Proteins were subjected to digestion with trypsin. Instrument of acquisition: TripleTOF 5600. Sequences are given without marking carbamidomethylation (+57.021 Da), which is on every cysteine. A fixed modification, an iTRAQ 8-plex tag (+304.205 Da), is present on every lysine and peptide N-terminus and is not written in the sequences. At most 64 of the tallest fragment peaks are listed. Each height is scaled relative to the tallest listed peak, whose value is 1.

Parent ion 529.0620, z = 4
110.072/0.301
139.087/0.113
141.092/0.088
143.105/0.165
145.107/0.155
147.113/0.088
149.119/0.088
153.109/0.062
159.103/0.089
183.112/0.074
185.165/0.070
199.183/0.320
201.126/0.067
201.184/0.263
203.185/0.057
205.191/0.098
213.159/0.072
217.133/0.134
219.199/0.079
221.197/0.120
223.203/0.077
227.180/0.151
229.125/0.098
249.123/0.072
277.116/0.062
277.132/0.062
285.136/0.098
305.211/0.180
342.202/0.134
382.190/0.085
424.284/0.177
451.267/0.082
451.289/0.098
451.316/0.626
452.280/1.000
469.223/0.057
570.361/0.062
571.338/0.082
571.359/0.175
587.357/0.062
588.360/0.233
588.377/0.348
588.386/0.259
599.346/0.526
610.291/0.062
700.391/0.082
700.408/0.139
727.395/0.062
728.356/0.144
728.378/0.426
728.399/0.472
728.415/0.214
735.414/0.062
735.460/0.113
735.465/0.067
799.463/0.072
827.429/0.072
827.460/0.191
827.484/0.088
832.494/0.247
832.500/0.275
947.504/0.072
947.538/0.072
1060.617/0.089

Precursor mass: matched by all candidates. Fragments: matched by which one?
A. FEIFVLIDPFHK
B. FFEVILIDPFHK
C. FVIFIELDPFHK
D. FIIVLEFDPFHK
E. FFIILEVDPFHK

Select B (FFEVILIDPFHK). b and y ion matches: 7 for A, 10 for B, 6 for C, 5 for D and 6 for E.

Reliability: 99%
Ion assignments: 451.316 [y1], 588.377 [y2], 832.500 [y4], 947.538 [y5], 1060.617 [y6], 587.357 [y7(2+)], 452.280 [b1], 599.346 [b2], 728.399 [b3], 827.460 [b4], 424.284 [a1], 571.359 [a2], 700.391 [a3], 799.463 [a4], 185.165 [int. VI-28], 213.159 [int. VI], 285.136 [int. FH], 342.202 [int. EVI], 382.190 [int. PFH], 110.072 [imm. H], 305.211 [whole tag]